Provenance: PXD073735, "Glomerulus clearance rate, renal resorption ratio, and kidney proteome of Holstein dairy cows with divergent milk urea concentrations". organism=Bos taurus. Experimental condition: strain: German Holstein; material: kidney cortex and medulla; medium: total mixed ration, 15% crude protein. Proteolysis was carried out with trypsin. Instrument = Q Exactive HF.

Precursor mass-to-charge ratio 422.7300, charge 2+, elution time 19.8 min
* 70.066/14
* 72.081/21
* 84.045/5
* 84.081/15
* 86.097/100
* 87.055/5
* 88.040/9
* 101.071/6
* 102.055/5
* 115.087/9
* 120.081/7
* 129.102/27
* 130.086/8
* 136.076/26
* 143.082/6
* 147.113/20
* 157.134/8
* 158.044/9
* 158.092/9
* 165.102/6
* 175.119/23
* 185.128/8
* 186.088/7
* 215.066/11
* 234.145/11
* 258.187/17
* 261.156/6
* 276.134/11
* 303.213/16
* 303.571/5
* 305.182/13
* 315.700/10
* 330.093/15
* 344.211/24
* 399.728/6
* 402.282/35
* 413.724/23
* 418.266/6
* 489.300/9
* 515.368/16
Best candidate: [Formyl]-EGDIVKR
Probability correct: 0.90
PTMs: formylation on the N-terminus | Elemental formula: C35H61N11O13 | Monoisotopic mass: 843.4450 Da | Precursor error: +0.5 ppm | Share of listed intensity explained: 62% | Cleavages seen: 6 of 6 | Taxon: Bos taurus | Residues whose order the peaks leave open: none
Fragment assignments: 175.119 y1 | 303.213 y2 | 402.282 y3 | 515.368 y4 | 258.187 y4++ | 315.700 y5++ | 344.211 y6++ | 158.044 b1 | 215.066 b2 | 330.093 b3 | 158.092 y1-NH3 | 413.724 prec-H2O++ | 72.081 immonium V | 84.045 immonium E-H2O | 84.081 immonium K-NH3 | 86.097 immonium L/I | 88.040 immonium D | 102.055 immonium E